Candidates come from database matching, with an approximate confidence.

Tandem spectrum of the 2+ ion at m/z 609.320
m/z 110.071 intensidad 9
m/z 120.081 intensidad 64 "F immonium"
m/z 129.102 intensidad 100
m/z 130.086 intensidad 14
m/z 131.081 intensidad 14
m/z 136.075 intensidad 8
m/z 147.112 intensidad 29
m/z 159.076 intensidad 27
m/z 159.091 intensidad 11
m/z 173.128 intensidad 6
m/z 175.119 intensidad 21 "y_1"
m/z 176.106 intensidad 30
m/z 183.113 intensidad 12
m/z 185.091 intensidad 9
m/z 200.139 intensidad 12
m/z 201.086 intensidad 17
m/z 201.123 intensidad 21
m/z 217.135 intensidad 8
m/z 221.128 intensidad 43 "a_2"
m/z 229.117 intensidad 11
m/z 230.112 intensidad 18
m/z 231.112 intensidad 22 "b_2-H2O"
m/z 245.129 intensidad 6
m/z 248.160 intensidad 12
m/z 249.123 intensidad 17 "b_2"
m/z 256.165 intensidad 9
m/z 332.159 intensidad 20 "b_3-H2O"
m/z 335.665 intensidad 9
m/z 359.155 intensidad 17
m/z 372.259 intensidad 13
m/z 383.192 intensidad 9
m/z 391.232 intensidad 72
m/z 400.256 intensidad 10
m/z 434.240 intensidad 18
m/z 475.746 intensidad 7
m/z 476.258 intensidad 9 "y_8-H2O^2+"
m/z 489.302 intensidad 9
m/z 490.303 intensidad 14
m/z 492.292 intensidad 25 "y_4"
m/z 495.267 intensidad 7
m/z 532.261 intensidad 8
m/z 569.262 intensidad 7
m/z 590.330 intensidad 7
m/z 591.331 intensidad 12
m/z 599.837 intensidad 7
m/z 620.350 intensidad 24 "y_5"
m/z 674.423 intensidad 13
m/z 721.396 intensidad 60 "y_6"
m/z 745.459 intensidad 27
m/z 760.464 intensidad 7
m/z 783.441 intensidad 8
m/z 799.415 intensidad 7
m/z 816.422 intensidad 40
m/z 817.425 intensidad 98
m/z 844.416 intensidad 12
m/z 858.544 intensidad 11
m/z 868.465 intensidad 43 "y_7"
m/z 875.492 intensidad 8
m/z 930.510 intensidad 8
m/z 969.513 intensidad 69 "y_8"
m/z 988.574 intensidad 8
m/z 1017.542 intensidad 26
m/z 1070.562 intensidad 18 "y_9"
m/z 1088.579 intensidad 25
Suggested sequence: FTTFTQGFIR (prob. 99%)
Mods: none; Calculated mass: 1216.6241 Da; Explained intensity: 32%; Source protein: Galactoside ABC transporter, permease protein (VC_1328, Q9KSD0); Observed mass: 1216.625 Da

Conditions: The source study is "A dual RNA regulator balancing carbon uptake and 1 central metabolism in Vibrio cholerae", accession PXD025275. Taxon: Vibrio cholerae O1 biovar El Tor str. N16961. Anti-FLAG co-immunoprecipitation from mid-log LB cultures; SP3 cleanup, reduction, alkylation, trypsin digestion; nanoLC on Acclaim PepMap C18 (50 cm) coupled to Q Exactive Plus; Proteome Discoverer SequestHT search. The sample: material: cell lysate immunoprecipitate; genotype: wild type with SPA-tagged vcdP over-expression plasmid; treatment: anti-FLAG pull-down; medium: LB; time: mid-log phase. enzyme=trypsin. The instrument was Q Exactive Plus, and the fragmentation method was HCD.